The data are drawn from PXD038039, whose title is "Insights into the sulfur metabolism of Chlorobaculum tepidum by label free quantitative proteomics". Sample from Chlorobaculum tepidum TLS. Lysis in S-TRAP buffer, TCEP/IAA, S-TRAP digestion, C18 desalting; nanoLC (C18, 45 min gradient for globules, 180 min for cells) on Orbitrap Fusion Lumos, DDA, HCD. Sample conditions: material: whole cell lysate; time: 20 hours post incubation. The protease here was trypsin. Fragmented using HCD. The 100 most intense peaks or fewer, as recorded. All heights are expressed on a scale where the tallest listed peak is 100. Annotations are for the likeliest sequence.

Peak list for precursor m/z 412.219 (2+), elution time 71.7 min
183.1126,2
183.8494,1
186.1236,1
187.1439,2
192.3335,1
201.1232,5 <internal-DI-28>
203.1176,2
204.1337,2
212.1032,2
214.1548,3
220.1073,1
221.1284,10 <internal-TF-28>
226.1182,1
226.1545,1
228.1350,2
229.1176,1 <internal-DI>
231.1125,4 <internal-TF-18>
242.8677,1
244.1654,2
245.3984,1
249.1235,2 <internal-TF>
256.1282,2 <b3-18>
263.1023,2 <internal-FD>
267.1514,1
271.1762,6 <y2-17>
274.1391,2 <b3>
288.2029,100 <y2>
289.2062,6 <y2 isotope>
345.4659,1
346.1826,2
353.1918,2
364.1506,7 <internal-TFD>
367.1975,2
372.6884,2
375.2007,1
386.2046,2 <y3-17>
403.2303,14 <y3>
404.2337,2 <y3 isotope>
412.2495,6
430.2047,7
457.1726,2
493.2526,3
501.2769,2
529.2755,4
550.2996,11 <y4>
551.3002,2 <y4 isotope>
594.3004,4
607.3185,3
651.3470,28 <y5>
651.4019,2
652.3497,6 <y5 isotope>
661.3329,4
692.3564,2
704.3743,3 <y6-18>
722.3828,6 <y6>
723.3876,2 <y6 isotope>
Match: TATFDIR
Certainty: very strong, 99%
Modifications: none
Calculated mass: 822.4236 Da
Share of listed intensity explained: 75%
Cleavages seen: 5 of 6
Source protein: Lipoprotein, putative (CT0711, Q8KEH8)
Stretches of unproven order: I6-R7
Looks chimeric with: SRGEVITFNGR (3+, m/z 412.55): y3 346.1826, b4 430.2047, y4 493.2526, b5 529.2755, y5 594.3004